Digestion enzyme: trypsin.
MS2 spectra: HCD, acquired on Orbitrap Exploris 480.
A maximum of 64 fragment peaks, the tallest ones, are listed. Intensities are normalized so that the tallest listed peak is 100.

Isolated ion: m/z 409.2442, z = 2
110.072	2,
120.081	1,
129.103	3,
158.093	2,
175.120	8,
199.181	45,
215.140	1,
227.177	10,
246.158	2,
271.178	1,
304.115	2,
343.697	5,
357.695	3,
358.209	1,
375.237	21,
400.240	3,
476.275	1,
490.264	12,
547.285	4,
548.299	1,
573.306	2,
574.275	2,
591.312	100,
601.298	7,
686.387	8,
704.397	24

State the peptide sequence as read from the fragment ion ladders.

The neutral mass calculated from the precursor m/z 409.2442 and charge 2+ is 816.474 Da.

y ladder, read from the C-terminal end, beginning with water plus a proton (19.018):
y1 175.120: +156.102 = R
y3 375.237: +200.117 = maybe L/I + S, or T + V; order not shown
y4 490.264: +115.027 = D
y5 591.312: +101.048 = T
y6 704.397: +113.085 = L/I
Interval from the last y ion to the full peptide (MH+): 113.08 = L/I

That gives LLTD{200.117}R; these steps do not settle the rest. L is written for L/I.

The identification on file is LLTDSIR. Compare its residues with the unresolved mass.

SI accounts for the 200.117 gap (calc. 200.116).
The whole peptide comes to 816.471 Da, against 816.474 measured.

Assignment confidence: secure
Ions assigned:
158.09: y1-NH3
175.12: y1
199.18: a2
215.14: LT internal
227.18: b2
271.18: y2-NH3
304.12: TDS internal
343.70: y6-H2O^2
358.21: y3-NH3
375.24: y3
400.24: p-H2O^2
490.26: y4
573.31: y5-H2O
591.31: y5
686.39: y6-H2O
704.40: y6